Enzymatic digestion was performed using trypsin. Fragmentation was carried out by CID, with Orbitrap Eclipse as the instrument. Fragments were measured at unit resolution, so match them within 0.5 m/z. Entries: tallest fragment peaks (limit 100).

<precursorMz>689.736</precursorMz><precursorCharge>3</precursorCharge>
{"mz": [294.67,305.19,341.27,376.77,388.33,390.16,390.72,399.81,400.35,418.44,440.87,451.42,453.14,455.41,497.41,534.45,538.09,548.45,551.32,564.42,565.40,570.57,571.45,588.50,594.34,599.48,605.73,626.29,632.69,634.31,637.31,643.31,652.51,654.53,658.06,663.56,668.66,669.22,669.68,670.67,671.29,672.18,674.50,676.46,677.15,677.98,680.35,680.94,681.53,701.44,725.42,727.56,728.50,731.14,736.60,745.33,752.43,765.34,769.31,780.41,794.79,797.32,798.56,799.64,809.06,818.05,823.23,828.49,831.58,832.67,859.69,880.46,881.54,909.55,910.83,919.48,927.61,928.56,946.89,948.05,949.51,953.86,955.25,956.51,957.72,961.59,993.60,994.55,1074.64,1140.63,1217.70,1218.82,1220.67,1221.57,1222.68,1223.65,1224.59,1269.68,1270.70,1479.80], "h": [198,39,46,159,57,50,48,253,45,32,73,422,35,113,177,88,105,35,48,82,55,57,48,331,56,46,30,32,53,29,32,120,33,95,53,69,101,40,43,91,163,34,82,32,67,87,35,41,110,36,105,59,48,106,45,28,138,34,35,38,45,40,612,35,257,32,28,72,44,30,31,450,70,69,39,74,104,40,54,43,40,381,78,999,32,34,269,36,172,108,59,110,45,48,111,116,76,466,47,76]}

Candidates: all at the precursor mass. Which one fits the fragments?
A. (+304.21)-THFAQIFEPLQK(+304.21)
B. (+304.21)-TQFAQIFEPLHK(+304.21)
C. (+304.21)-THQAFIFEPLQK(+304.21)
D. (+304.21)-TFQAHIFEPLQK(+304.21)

Candidate B.

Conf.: confident, 99%
Annotated peaks: 294.67 y2 2+, 376.77 b4 2+, 399.81 y4 2+, 451.42 y1, 497.41 b6 2+, 534.45 b2, 538.09 y6 2+, 588.50 y2, 594.34 y7 2+, 681.53 b3, 701.44 y3, 752.43 b4, 798.56 y4, 799.64 y4 iso1, 809.06 b11 2+, 831.58 y11 2+, 880.46 b5, 881.54 b5 iso1, 909.55 y5-H2O, 927.61 y5, 928.56 y5 iso1, 993.60 b6, 994.55 b6 iso1, 1074.64 y6, 1140.63 b7, 1269.68 b8, 1270.70 b8 iso1, 1479.80 b10